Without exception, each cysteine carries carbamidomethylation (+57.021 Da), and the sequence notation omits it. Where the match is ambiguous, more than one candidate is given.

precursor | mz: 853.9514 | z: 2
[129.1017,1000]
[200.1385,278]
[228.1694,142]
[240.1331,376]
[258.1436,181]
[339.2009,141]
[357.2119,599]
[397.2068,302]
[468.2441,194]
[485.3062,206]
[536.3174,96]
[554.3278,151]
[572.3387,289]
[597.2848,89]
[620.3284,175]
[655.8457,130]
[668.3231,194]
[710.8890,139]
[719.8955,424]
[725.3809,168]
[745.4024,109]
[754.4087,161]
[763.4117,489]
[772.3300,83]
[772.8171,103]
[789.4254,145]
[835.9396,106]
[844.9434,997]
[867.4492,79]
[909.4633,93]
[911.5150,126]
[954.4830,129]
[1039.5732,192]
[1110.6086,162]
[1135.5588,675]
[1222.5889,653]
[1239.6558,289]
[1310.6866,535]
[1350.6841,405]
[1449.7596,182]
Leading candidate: EKVKSPELQAEAKSY
Confidence: near certain
Next best: -
Modified residues: none
Chemical formula: C75H123N19O26
Monoisotopic mass: 1705.8887 Da
Intensity explained: 84%
Protein's organism: Homo sapiens
Neutral mass: 1705.888 Da
Order taken from the database: P6-E7
Peak labels: 844.9434 precursor-18^2, 1135.5588 y(10), 1222.5889 y(11), 357.2119 b(3), 1310.6866 b(12), 763.4117 b(14)^2, 719.8955 b(13)^2, 1350.6841 y(12), 240.1331 b(2)-18, 397.2068 y(3), 572.3387 b(5), 1239.6558 b(11), 200.1385 int(AK), 485.3062 b(4), 668.3231 y(6), 468.2441 y(4), 1039.5732 b(9), 1449.7596 y(13), 258.1436 b(2), 620.3284 b(11)^2, 725.3809 y(13)^2, 1110.6086 b(10), 754.4087 b(14)-18^2, 554.3278 b(5)-18, 789.4254 y(14)^2, 228.1694 int(KV), 339.2009 b(3)-18, 710.8890 b(13)-18^2, 655.8457 b(12)^2, 911.5150 b(8), 909.4633 y(8), 597.2848 y(5)

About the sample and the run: The origin of the sample is Homo sapiens. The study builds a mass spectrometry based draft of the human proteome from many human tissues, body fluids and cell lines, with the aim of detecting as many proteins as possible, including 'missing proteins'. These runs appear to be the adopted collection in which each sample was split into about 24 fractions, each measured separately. Peptide fragmentation: HCD.